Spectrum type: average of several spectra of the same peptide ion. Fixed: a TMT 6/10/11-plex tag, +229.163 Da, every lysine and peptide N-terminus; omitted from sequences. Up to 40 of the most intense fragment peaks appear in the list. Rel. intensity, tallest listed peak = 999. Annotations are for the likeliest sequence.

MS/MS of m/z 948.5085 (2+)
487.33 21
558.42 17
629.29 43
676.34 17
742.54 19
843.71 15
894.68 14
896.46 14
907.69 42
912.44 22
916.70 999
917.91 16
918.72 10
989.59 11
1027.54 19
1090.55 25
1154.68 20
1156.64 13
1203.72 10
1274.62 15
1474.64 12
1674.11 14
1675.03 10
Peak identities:
- b3+, 487.33
- b4+, 558.42
- b5+, 629.29
- b6+, 742.54
Leading candidate: GAEAALTAIEM(+15.99)ASLFR
Reliability: 0.90
Order taken from the database: G1-E3, T7-R16

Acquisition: The sample was obtained from Zea mays. Ions fragmented via CID. The fragment scans are low resolution (about ±0.5 m/z).